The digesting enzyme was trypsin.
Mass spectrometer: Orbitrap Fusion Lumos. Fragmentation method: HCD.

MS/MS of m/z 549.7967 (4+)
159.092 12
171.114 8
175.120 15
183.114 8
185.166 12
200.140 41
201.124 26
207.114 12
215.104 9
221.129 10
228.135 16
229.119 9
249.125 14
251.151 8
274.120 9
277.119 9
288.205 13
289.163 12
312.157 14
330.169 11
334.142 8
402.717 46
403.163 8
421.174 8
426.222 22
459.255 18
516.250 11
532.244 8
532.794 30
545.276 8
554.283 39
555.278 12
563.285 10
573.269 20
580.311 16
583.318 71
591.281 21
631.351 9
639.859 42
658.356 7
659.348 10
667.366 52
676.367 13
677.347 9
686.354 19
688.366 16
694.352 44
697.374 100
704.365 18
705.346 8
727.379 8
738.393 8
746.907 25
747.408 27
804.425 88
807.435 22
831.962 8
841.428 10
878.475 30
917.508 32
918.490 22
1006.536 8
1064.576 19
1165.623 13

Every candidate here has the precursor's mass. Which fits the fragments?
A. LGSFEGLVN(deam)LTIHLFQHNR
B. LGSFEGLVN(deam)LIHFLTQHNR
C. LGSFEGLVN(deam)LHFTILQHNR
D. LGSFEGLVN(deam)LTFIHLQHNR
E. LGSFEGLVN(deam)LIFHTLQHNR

D, namely LGSFEGLVN(deam)LTFIHLQHNR. The number of matched b and y ions is 15 for A, 13 for B, 14 for C, 20 for D and 14 for E.

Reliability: 0.99
Labelled peaks:
* 697.374 = y11 2+
* 804.425 = y6
* 583.318 = y9 2+
* 667.366 = y5
* 402.717 = y6 2+
* 639.859 = y10 2+
* 554.283 = y4
* 917.508 = y7
* 532.794 = y8 2+
* 747.408 = y12 2+ isotope
* 201.124 = internal-N(deam)L-CO
* 746.907 = y12 2+
* 426.222 = y3
* 591.281 = b6
* 573.269 = b6-H2O
* 1064.576 = y8
* 686.354 = b7-H2O
* 459.255 = y7 2+
* 704.365 = b7
* 688.366 = y11-H2O 2+
* 175.120 = y1
* 249.125 = internal-TF
* 312.157 = internal-N(deam)LT-H2O
* 676.367 = a7
* 1165.623 = y9
* 289.163 = y2
* 330.169 = internal-N(deam)LT
* 516.250 = b5-H2O
* 563.285 = a6
* 221.129 = internal-TF-CO
* 215.104 = internal-VN(deam)
* 229.119 = internal-N(deam)L
* 277.119 = internal-FE
* 631.351 = y10-NH3 2+
* 334.142 = internal-FEG
* 171.114 = b2
* 738.393 = y12-NH3 2+
* 251.151 = internal-IH
* 831.962 = y14 2+
* 421.174 = internal-GSFE